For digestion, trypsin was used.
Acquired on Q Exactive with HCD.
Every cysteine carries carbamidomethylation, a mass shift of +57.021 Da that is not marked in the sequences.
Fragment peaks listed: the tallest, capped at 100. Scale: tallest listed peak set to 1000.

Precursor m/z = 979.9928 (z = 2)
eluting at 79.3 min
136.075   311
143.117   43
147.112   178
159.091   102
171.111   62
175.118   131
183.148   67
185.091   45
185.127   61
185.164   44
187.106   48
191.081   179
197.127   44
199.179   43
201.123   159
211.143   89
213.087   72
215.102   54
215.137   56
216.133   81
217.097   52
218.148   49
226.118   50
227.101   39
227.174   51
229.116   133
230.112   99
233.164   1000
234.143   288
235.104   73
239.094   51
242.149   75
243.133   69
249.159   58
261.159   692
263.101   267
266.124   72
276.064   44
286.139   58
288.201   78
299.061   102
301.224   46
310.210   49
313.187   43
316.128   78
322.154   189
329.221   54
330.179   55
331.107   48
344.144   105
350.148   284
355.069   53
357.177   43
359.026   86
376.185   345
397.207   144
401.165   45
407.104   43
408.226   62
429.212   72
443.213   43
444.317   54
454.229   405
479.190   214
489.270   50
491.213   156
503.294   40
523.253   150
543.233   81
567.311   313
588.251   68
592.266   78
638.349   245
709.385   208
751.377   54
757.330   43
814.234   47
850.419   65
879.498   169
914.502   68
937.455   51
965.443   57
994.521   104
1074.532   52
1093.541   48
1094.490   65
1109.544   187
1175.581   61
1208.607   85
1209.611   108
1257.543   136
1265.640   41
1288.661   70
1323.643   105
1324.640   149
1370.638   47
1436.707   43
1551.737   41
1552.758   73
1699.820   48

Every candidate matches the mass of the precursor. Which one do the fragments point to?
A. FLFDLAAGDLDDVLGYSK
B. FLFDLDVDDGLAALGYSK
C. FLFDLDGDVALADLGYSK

Best fit: B

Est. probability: 0.99
Fragment ions:
136.075: imm. Y
143.117: internal GL-CO
147.112: y(1)
171.111: internal GL
185.127: internal LA
187.106: internal DV-CO
201.123: internal DL-CO
215.102: internal DV
216.133: y(2)-H2O
229.116: internal DL
233.164: a(2)
234.143: y(2)
242.149: internal GLA
261.159: b(2)
263.101: internal FD
286.139: internal DGL
313.187: internal GLAA
344.144: internal DLD
357.177: internal DGLA
376.185: internal LFD
397.207: y(3)
401.165: internal DDGL
408.226: b(3)
443.213: internal DLDV
454.229: y(4)
489.270: internal LFDL
491.213: internal FDLD
523.253: b(4)
567.311: y(5)
638.349: y(6)
709.385: y(7)
850.419: b(7)
879.498: y(9)
965.443: b(8)
994.521: y(10)
1109.544: y(11)
1208.607: y(12)
1209.611: y(12) isotope
1323.643: y(13)
1324.640: y(13) isotope
1436.707: y(14)
1551.737: y(15)